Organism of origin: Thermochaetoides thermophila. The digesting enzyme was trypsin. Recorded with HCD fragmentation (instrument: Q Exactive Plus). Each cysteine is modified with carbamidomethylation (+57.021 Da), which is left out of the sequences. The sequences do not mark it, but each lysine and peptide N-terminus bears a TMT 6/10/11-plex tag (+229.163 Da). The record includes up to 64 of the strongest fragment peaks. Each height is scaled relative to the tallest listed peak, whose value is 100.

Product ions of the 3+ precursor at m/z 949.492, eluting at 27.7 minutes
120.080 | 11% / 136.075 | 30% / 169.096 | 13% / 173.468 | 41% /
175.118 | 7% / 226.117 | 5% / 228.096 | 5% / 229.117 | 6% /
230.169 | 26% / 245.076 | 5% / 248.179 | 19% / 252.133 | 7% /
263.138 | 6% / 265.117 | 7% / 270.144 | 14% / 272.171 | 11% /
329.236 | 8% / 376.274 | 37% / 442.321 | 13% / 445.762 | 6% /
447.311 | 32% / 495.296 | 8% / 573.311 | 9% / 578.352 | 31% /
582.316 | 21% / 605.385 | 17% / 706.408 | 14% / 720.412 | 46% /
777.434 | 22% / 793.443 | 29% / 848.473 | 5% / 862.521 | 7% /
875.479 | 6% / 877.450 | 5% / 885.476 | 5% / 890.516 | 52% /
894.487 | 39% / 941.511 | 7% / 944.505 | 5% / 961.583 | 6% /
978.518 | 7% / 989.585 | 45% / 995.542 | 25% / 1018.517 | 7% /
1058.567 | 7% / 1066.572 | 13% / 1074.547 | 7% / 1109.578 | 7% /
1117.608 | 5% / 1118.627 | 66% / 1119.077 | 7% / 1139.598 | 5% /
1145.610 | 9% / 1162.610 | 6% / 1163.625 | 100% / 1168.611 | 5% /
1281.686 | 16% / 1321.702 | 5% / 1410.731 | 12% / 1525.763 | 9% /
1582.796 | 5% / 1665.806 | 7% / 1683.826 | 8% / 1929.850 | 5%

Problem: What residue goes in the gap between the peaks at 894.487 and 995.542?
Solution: Spacing 101.055 -> threonine (T), residue mass 101.048.

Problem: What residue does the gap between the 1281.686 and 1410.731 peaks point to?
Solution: With a residue mass of 129.043, glutamate (E) matches the gap of 129.045.

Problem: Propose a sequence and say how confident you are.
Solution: VLYDGLVEYEDGTPATTSQMAK (90%)

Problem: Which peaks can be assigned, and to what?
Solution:
y1 376.274
y2 447.311
y3 578.352
y4 706.408
y5 793.443
y6 894.487
y7 995.542
y8 1066.572
y9 1163.625
y9++ 582.316
y11 1321.702
b1 329.236
b2 442.321
b3 605.385
b4 720.412
b5 777.434
b6 890.516
b7 989.585
b8 1118.627
b9 1281.686
b10 1410.731
b11 1525.763
b13 1683.826
y7-NH3 978.518
y9-H2O 1145.610
y9-H2O++ 573.311
b13-H2O 1665.806
a6 862.521
a7 961.583
PA internal 169.096
VE internal 229.117
ED internal 245.076
TPA-H2O internal 252.133
TPA internal 270.144
imm Y 136.075
cleaved tag 230.169

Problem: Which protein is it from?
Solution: quinol--cytochrome-c reductase (CTHT_0059510, G0SES2, Chaetomium thermophilum), residues 238 to 259.

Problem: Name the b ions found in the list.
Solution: b1, b2, b3, b4, b5, b6, b7, b8, b9, b10, b11 and b13.

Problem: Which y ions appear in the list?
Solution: y1, y2, y3, y4, y5, y6, y7, y8, y9 and y11.